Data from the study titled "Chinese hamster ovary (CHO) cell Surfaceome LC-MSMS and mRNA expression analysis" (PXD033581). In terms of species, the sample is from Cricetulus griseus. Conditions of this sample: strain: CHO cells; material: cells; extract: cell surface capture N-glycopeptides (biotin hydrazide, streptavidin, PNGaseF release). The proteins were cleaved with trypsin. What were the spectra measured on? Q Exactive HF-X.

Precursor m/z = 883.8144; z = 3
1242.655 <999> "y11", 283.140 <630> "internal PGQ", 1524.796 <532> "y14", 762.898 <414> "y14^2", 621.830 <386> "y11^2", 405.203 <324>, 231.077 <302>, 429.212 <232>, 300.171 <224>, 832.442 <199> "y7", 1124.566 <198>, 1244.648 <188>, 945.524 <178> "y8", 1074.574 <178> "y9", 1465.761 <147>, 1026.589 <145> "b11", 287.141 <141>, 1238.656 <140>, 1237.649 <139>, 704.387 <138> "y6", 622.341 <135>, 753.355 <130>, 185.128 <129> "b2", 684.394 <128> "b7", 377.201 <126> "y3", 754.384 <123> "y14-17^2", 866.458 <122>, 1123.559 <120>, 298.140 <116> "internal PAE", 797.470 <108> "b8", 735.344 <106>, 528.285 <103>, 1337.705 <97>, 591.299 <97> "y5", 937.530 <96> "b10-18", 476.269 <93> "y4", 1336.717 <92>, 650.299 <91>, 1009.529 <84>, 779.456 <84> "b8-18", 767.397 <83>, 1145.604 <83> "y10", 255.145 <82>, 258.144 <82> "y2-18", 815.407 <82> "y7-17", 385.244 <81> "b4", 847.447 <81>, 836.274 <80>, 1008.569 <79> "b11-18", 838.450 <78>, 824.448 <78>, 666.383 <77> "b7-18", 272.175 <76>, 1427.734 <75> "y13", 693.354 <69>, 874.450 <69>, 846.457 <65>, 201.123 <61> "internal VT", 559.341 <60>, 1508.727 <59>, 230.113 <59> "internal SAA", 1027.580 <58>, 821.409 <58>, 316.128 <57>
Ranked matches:
#1 ALVTLEGISAAVPGQPAELQLN[+0.9840]VTEK 99%
Modified residues: deamidation on N22
Elemental formula: C117H197N29O40
Precursor error: -2.2 ppm
Neutral mass: 2648.421 Da
Residues the ladder does not order: A1-L2, V3-T4, L5-G7, S9-A11, G14-Q15, T24-K26